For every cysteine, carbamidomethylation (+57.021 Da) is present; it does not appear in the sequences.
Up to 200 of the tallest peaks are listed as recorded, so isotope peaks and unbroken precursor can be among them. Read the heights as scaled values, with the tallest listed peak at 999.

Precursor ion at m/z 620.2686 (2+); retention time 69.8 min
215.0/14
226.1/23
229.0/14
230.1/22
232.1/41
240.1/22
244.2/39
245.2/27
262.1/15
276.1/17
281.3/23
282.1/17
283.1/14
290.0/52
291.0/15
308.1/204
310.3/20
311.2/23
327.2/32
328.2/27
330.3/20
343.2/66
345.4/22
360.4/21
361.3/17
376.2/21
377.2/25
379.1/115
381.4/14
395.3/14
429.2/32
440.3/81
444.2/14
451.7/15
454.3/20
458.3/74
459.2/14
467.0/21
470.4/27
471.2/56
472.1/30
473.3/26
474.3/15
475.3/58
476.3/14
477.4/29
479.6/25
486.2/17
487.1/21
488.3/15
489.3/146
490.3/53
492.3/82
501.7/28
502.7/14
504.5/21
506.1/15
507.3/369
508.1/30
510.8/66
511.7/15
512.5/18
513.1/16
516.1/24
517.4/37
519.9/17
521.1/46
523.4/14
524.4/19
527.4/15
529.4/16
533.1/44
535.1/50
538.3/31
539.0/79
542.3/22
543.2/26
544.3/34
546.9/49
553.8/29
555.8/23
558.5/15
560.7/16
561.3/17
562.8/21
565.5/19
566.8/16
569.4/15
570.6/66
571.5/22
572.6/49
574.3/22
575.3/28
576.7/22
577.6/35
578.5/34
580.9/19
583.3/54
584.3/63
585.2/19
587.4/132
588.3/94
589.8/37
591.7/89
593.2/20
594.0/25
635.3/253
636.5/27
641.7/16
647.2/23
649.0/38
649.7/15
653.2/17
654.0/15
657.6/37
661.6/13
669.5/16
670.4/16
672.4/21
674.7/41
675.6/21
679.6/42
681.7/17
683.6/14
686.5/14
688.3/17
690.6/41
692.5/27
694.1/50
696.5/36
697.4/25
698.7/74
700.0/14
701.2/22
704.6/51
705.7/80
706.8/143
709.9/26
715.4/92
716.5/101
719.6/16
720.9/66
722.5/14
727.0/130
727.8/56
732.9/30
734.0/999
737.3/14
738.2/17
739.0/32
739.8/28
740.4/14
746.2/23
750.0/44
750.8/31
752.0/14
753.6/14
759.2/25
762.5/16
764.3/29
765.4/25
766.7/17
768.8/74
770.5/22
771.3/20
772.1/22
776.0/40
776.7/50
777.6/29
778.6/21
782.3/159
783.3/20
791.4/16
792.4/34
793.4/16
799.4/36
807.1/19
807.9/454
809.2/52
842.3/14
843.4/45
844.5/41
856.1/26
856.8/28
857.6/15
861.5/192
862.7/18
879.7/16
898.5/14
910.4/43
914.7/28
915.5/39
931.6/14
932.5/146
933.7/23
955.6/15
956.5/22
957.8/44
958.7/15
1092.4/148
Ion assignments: {"308.1": "y2 +CE", "379.1": "y3 +A", "507.3": "y4 +Q", "635.3": "y5 +Q", "782.3": "y6 +F", "910.4": "y7 +Q", "458.3": "b4", "861.5": "b7 +FQQ", "932.5": "b8 +A", "1092.4": "b9 +C", "489.3": "y4-H2O", "440.3": "b4-H2O", "587.4": "b5-H2O", "715.4": "b6-H2O", "716.5": "b6-NH3", "843.4": "b7-H2O", "459.2": "b4 iso1", "508.1": "y4 iso1", "636.5": "y5 iso1", "783.3": "y6 iso1", "933.7": "b8 iso1"}
Rank 1: IDTQFQQACE [0.99]
Molecular formula: C51H78N14O20S | Theoretical neutral mass: 1238.5238 Da | Share of listed intensity explained: 26% | Bonds covered: 7 of 9 | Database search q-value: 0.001 | Species: Schizosaccharomyces pombe | Precursor neutral mass: 1238.523 Da | Order not fixed by the main ion series: I1-T3

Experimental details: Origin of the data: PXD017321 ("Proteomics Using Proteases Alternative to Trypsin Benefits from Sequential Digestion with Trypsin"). The sample under study is from Schizosaccharomyces pombe OY26. Experimental condition: strain: oy26; material: whole cell lysate; extract: in-gel digest with GluC. Digest: Glu-C. Tandem mass spectra were obtained on LTQ Orbitrap Elite by means of CID fragmentation. Fragment m/z values are accurate only to about 0.5.